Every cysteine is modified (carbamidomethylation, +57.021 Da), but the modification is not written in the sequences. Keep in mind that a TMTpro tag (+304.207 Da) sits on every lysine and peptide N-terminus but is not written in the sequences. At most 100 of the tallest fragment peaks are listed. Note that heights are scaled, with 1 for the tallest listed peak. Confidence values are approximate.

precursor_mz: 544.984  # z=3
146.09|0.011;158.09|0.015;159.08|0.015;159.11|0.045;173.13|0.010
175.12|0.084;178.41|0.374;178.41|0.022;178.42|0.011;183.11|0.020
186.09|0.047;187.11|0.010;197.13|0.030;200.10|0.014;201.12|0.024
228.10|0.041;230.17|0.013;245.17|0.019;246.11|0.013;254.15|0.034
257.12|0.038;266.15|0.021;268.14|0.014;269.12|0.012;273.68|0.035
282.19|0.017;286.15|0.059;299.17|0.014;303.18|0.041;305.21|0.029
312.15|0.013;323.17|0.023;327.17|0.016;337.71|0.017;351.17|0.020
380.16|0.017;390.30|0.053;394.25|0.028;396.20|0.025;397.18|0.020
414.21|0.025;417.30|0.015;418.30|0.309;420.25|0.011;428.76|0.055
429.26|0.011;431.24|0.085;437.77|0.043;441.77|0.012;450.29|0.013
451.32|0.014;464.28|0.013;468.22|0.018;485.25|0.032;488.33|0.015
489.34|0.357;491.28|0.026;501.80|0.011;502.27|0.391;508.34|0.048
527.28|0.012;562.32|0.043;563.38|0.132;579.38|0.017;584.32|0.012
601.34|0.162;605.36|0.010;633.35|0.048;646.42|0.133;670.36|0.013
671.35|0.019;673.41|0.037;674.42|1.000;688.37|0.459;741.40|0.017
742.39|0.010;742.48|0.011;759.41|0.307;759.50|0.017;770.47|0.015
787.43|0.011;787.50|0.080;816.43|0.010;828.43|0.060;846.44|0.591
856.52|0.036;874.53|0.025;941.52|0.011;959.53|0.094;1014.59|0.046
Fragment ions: {"175.12": "y1", "303.18": "y2", "431.24": "y3", "502.27": "y4", "601.34": "y5", "688.37": "y6", "759.41": "y7", "846.44": "y8", "959.53": "y9", "418.30": "b1", "489.34": "b2", "674.42": "b4", "787.50": "b5", "874.53": "b6", "158.09": "y1-NH3", "286.15": "y2-NH3", "414.21": "y3-NH3", "485.25": "y4-NH3", "584.32": "y5-NH3", "670.36": "y6-H2O", "671.35": "y6-NH3", "741.40": "y7-H2O", "742.39": "y7-NH3", "828.43": "y8-H2O", "941.52": "y9-H2O", "770.47": "b5-NH3", "856.52": "b6-H2O", "1014.59": "b8-H2O", "390.30": "a1", "646.42": "a4", "759.50": "a5", "159.08": "int(SA)", "159.11": "int(SV-CO)", "173.13": "int(IS-CO)", "183.11": "int(IS-H2O)", "186.09": "int(GQ)", "187.11": "int(SV)", "200.10": "int(AQ)", "201.12": "int(IS)", "228.10": "int(SAS-H2O)", "246.11": "int(SAS)", "257.12": "int(QQ)", "299.17": "int(GQI)", "305.21": "intact tag"}
Proposed peptide: IAGQISASVAQQR
Match probability: 99%
Modifications: only the fixed ones
Chemical formula: C63[13C]7H122N20[15N]2O22
Calculated mass: 1631.9280 Da
Explained intensity: 77%
Backbone bonds with an ion: 11 of 12
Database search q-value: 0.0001
From protein: E3 ubiquitin-protein ligase MYCBP2 (MYCBP2, O75592)
Taxon: Homo sapiens
Measured neutral mass: 1631.930 Da
Stretches of unproven order: G3-Q4

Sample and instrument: The sample material stems from Homo sapiens. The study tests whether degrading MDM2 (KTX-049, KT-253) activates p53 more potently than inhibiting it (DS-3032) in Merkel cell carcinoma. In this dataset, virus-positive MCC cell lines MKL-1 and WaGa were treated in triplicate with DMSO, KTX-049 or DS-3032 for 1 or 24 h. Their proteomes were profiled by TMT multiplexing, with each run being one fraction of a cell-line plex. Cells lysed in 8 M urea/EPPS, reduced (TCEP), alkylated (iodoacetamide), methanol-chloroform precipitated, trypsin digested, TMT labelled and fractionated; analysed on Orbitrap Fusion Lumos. Protease for the digest: trypsin. Instrument = Orbitrap Fusion Lumos; fragmentation = HCD.